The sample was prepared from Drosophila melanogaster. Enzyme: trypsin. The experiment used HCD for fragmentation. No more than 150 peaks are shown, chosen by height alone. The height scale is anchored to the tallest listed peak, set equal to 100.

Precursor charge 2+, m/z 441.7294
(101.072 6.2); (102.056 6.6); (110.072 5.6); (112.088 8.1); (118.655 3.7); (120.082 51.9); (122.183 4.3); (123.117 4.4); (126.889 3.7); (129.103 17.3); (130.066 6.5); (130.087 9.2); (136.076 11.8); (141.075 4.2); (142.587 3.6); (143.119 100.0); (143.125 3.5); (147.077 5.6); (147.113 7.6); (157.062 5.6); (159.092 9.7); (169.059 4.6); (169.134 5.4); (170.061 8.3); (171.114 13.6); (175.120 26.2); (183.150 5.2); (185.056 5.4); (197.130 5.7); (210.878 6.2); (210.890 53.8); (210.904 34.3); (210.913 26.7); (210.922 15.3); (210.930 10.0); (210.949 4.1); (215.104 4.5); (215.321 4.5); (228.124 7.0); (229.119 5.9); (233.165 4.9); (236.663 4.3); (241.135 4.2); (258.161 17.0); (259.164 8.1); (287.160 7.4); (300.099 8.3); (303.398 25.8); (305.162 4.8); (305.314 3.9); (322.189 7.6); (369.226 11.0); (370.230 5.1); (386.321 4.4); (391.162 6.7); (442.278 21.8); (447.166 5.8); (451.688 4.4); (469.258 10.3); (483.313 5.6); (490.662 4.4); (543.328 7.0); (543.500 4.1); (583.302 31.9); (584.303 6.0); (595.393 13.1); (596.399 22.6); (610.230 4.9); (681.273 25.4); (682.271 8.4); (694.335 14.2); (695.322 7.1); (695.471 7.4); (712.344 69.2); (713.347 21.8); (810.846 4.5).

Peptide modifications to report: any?
No modifications to list.

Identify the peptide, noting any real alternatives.
* GIENFFR 0.99

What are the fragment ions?
ion	m/z
y1	175.12
y2	322.19
y3	469.26
y4	583.30
y5	712.34
b2	171.11
y2-NH3	305.16
y5-H2O	694.34
y5-NH3	695.32
a2	143.12
int. ENF	391.16
immonium E	102.06
immonium R-NH3	112.09
immonium F	120.08
y4 isotope	584.30
y5 isotope	713.35

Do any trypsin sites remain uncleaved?
Missed cleavages: none.

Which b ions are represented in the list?
b2.

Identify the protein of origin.
GH15894p (cg2736, Q9W0X1), residues 222 to 228.

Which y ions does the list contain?
y1, y2, y3, y4 and y5.